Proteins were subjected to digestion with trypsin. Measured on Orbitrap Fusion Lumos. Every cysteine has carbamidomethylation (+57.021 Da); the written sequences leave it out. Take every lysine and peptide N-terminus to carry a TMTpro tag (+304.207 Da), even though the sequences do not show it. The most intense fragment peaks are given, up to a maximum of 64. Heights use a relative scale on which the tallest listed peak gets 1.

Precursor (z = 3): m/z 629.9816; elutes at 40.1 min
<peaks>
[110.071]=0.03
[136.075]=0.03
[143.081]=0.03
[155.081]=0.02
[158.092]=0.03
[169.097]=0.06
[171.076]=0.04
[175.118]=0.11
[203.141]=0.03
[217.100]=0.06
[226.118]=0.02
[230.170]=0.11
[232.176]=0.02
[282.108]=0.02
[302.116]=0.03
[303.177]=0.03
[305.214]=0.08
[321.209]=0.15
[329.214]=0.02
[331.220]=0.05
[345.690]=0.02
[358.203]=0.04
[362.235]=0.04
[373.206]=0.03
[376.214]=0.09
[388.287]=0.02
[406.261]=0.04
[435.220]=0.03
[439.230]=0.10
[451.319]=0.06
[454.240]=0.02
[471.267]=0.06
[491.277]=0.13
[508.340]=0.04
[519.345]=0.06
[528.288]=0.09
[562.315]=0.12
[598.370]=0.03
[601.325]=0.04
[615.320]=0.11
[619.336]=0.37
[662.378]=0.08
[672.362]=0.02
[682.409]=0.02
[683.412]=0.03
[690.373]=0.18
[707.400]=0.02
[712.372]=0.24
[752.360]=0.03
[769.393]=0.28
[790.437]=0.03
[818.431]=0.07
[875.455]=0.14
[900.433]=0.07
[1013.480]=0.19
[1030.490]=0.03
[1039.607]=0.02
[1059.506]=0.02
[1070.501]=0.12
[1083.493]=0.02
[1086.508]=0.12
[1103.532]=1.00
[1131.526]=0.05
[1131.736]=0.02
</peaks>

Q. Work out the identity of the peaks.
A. y1 175.118; y3 303.177; y5 471.267; y6 528.288; y7 615.320; y8 712.372; y9 769.393; y11 1013.480; y12 1070.501; b1 362.235; b2 491.277; b3 562.315; b4 619.336; b5 690.373; b6 818.431; b7 875.455; y1-NH3 158.092; y5-NH3 454.240; b4-H2O 601.325; b5-H2O 672.362; a5 662.378; a6 790.437; int(GP) 155.081; int(PA) 169.097; int(GPA) 226.118; int(GPM[+15.9949]) 302.116; whole tag 305.214

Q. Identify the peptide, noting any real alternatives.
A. GEAGAQGPM[+15.9949]GPSGPAGAR (very likely)

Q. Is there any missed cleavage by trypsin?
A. There are none.